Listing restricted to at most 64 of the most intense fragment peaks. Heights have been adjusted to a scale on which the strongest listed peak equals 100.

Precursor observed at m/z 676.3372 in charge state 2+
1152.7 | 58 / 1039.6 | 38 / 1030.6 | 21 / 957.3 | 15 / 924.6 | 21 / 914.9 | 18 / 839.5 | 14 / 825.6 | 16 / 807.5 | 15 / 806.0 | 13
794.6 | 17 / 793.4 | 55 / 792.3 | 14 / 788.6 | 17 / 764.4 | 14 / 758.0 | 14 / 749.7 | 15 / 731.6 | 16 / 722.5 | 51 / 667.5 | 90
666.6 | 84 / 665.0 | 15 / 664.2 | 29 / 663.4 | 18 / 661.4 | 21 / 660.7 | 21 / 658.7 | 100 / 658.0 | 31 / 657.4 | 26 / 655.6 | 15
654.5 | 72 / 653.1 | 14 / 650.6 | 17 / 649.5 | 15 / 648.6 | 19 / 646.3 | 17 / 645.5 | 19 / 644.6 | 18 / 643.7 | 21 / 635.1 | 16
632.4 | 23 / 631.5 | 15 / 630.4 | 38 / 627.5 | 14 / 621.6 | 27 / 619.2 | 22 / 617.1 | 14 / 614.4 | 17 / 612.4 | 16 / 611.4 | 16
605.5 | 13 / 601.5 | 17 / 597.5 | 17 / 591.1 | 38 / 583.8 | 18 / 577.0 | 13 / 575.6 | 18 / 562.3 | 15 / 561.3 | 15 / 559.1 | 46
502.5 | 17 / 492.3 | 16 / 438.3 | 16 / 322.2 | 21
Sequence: AQLDMATEAVFR, probability 0.99
Formula: C58H94N16O19S
Mass error: -0.3 ppm
Intensity explained: 32%
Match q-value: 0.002
Neutral mass: 1350.660 Da
Annotated peaks: 322.2 y2, 492.3 y4, 577.0 y10²⁺, 612.4 b6-H2O, 621.6 y5, 630.4 b6, 631.5 b6 13C, 667.5 precursor-H2O²⁺, 722.5 y6, 731.6 b7, 793.4 y7, 794.6 y7 13C, 924.6 y8, 1030.6 b10, 1039.6 y9, 1152.7 y10

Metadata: Experimental condition: organism: Homo sapiens; material: ancient dental calculus; protein fraction: insoluble (GuHCl). Digestion was done with trypsin. Fragments were measured at unit resolution, so match them within 0.5 m/z.